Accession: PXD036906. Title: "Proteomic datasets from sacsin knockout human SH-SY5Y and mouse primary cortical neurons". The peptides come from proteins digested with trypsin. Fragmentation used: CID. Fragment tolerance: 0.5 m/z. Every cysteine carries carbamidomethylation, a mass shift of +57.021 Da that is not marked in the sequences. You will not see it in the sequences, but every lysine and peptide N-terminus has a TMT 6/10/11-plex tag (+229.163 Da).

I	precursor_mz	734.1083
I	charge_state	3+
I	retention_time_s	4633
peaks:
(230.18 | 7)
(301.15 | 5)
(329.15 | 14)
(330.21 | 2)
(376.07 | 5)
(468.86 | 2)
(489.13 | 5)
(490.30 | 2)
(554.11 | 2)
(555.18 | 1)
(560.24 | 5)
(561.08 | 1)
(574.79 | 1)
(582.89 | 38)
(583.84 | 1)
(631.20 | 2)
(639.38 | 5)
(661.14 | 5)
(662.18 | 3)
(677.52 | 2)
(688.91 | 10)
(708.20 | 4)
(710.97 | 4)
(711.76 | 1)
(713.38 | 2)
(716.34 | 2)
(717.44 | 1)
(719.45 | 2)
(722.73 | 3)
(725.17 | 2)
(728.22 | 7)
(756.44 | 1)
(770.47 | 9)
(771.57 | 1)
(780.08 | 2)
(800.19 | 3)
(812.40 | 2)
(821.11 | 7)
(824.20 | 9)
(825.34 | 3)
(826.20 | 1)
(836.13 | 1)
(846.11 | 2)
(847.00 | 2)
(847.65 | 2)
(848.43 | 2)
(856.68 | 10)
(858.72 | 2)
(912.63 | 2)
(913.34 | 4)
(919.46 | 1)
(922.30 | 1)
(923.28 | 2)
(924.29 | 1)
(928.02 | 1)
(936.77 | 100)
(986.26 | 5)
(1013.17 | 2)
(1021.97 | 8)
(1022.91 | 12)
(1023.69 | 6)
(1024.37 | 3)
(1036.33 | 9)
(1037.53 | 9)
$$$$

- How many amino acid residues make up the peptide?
  15 residues in total.

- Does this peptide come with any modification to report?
  No, none.

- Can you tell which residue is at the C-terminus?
  Lysine, symbol K.

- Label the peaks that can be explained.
  376.07 is y1 +K, 489.13 is y2 +L, 560.24 is y3 +A, 661.14 is y4 +T, 1036.33 is y7 +LVY, 710.97 is y10^2 +RLD, 936.77 is y14^2, 329.15 is b1 +V, 554.11 is b3 +PQ, 582.89 is b8^2, 639.38 is b9^2 +L, 688.91 is b10^2 +V, 770.47 is b11^2 +Y, 821.11 is b12^2 +T, 856.68 is b13^2 +A, 301.15 is a1, 824.20 is y5 or y12^2, 490.30 is y2+i, 561.08 is y3+i, 662.18 is y4+i

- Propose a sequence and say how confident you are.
  VPQPERLDLVYTALK
ID confidence: 0.99

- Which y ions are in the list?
  y1, y2, y3, y4, y7, y10 and y14.

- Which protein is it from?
  Rho family-interacting cell polarization regulator 1 (Ripor1, Q68FE6), residues 68 to 82.